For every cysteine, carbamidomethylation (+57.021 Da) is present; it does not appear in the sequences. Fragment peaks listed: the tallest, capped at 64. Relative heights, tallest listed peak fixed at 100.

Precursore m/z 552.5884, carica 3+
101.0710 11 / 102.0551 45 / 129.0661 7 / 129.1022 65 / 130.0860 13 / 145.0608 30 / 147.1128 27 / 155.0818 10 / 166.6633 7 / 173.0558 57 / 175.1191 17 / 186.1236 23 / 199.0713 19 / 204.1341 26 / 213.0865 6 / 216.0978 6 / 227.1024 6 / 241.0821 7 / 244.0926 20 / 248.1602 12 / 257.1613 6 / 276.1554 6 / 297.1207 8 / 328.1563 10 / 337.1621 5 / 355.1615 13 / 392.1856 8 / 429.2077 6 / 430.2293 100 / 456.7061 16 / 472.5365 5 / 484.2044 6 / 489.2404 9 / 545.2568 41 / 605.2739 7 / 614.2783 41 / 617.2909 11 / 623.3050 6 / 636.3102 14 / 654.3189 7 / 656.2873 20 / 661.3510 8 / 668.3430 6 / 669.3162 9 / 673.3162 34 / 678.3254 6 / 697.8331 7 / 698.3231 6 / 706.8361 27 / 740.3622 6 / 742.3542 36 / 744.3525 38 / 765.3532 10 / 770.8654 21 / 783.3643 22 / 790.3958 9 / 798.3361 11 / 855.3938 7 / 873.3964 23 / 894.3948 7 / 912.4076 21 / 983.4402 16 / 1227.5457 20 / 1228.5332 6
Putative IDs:
- DGAGKPGAEEAQDPEGK: firm
Theoretical neutral mass: 1654.7435 Da; Precursor error: -0.1 ppm; Bonds covered: 13 of 16; Taxon: Homo sapiens; Neutral mass: 1654.743 Da; Residues the ladder does not order: P6-A8, P14-E15
Marked peaks: 147.1128 is y1, 204.1341 is y2, 430.2293 is y4, 545.2568 is y5, 673.3162 is y6, 337.1621 is y6++, 744.3525 is y7, 873.3964 is y8, 1227.5457 is y12, 614.2783 is y12++, 678.3254 is y13++, 706.8361 is y14++, 742.3542 is y15++, 770.8654 is y16++, 173.0558 is b2, 244.0926 is b3, 429.2077 is b5, 654.3189 is b8, 783.3643 is b9, 392.1856 is b9++, 912.4076 is b10, 456.7061 is b10++, 983.4402 is b11, 129.1022 is y1-H2O, 130.0860 is y1-NH3, 186.1236 is y2-H2O, 656.2873 is y6-NH3, 328.1563 is y6-H2O++, 605.2739 is y12-H2O++, 669.3162 is y13-H2O++, 697.8331 is y14-H2O++, 698.3231 is y14-NH3++, 636.3102 is b8-H2O, 765.3532 is b9-H2O, 894.3948 is b10-H2O, 145.0608 is a2, 216.0978 is a3, 129.0661 is int. GA, 155.0818 is int. PG, 213.0865 is int. DP, 227.1024 is int. PE, 257.1613 is int. AGK, 355.1615 is int. PGAE, 484.2044 is int. PGAEE, 101.0710 is Imm-Q, 102.0551 is Imm-E

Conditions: Source species: Homo sapiens. Sample details: clinical group: histologically normal; time: adult; material: adrenal gland; extract: basic reversed-phase peptide fractionation; method: basic reversed-phase fractionation, LTQ Orbitrap Velos; fraction: 13. Fragmented using HCD.